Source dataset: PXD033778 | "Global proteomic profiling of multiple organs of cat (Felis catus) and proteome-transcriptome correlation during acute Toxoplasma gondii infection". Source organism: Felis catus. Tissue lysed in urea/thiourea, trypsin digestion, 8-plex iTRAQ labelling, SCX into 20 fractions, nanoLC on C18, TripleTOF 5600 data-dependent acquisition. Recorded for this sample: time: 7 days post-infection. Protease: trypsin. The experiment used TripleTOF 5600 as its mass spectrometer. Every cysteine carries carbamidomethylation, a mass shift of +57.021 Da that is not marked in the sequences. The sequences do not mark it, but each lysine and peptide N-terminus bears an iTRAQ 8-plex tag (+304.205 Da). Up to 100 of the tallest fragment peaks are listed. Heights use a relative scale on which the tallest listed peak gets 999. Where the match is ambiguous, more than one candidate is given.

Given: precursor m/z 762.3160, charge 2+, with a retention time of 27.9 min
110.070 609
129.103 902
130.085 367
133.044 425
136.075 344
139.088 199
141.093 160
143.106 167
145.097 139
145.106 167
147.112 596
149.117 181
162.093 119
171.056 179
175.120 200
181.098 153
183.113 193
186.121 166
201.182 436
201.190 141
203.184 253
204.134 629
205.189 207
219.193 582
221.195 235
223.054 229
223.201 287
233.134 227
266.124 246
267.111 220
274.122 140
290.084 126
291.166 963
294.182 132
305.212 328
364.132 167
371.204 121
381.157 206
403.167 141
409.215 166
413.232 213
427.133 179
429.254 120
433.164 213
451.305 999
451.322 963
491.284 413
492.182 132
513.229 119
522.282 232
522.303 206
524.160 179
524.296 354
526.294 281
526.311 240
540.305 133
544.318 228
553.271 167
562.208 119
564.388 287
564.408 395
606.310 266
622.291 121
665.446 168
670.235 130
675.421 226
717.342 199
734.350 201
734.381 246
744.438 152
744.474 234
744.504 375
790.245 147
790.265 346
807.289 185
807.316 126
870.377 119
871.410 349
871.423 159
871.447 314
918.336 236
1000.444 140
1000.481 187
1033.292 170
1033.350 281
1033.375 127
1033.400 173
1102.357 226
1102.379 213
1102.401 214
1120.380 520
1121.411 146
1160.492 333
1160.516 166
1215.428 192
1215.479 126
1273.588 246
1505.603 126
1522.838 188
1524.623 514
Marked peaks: none
Suggested sequence: unassigned
Observed mass: 1522.617 Da